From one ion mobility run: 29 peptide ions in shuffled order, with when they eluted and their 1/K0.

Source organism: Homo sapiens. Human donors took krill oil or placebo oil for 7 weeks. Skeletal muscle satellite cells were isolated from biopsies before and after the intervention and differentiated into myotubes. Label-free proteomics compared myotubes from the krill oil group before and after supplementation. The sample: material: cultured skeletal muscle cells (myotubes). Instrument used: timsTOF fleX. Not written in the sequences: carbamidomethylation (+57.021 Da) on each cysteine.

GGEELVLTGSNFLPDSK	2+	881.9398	38.4	1.019
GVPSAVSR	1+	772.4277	9.0	1.158
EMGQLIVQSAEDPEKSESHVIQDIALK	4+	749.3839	37.6	0.919
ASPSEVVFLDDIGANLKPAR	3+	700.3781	41.4	0.885
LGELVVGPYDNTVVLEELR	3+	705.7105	49.5	0.875
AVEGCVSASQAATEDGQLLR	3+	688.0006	24.7	0.889
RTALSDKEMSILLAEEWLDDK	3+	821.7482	37.9	0.876
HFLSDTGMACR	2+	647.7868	15.3	0.864
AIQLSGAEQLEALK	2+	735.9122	32.0	0.968
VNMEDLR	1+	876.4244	15.5	1.239
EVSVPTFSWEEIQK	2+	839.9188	40.4	0.978
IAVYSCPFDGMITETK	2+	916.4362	36.8	1.004
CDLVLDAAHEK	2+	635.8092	16.6	0.878
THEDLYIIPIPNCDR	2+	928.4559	34.0	1.017
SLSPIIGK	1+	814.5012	19.7	1.190
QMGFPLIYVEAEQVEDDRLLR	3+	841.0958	52.1	0.962
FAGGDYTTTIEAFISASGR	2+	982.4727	50.7	1.047
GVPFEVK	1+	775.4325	19.6	1.154
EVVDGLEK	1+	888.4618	13.4	1.227
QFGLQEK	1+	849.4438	13.4	1.175
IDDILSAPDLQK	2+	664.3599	30.8	0.882
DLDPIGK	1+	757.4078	17.5	1.143
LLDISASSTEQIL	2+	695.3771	46.6	0.888
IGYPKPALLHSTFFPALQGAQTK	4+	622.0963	36.9	0.871
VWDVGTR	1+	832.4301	15.3	1.212
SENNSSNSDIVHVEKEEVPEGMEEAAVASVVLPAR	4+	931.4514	38.7	0.992
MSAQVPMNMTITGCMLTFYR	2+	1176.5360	51.5	1.143
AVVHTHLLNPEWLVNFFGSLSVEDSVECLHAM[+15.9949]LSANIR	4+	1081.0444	59.8	1.086
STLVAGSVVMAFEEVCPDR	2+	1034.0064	49.0	1.066